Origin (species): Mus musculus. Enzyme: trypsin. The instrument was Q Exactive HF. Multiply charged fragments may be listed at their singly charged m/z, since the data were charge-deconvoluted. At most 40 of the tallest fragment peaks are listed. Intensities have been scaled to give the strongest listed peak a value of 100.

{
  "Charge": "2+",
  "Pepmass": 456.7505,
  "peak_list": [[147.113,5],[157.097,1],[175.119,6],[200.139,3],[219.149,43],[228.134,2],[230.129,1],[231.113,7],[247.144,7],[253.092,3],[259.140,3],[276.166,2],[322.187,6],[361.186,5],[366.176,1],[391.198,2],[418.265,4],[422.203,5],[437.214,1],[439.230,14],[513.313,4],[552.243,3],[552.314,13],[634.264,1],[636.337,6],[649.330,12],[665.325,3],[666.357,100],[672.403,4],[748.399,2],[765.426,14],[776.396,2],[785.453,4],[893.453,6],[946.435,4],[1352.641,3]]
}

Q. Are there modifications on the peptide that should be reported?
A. The answer is no.

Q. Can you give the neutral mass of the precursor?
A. By the relation M = (m/z − 1.00728) × 2, M is 911.486 Da.

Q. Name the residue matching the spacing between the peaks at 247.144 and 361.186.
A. The two peaks differ by 114.042; this matches asparagine (N), residue mass 114.043.

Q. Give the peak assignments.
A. 175.119 is y1 +R | 276.166 is y2 +T | 439.230 is y3 +Y | 552.314 is y4 +L | 666.357 is y5 +N | 765.426 is y6 +V | 247.144 is b2 +FV | 361.186 is b3 +N | 259.140 is y2-NH3 | 422.203 is y3-NH3 | 649.330 is y5-NH3 | 748.399 is y6-NH3 | 219.149 is a2 | 200.139 is int(NL-CO) | 228.134 is int(NL) | 391.198 is int(NLY)

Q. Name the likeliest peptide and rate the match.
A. FVNLYTR
Estimated probability: 0.99
Competing matches: none close

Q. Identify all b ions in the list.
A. b2 and b3.

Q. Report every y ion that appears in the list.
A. y1, y2, y3, y4, y5 and y6.

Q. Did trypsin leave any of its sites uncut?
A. Missed cleavages: none.